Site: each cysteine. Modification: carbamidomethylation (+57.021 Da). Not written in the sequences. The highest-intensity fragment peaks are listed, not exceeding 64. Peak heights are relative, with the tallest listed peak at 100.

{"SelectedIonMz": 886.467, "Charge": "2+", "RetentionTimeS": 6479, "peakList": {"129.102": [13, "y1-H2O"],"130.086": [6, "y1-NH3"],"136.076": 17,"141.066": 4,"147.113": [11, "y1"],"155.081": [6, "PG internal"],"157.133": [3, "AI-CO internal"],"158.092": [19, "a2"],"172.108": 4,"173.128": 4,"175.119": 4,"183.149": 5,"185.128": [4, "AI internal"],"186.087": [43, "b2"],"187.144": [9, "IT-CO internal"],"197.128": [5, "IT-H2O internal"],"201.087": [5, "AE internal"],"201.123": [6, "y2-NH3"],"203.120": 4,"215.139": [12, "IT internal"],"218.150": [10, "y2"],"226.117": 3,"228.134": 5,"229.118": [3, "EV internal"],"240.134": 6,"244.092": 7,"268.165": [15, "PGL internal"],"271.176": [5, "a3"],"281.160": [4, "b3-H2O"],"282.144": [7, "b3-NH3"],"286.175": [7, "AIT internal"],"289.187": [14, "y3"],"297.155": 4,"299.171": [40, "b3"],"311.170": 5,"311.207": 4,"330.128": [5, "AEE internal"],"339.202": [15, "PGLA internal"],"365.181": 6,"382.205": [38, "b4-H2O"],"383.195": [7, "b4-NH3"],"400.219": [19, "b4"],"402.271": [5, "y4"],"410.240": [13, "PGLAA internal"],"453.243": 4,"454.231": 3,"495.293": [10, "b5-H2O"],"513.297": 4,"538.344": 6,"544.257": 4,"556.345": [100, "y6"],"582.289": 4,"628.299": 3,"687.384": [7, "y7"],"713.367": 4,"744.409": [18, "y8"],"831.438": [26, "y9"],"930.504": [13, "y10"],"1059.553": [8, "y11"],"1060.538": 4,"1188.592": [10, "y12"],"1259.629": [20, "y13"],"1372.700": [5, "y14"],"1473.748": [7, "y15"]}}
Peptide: NAITIAEEVSGMPGLAAK
How sure: very high
Calculated monoisotopic mass: 1770.9186 Da
Residues whose order the peaks leave open: N1-A2, P13-G14

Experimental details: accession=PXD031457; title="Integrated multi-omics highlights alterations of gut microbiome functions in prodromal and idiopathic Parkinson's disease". Digestion protease: trypsin. Measured on Q Exactive HF.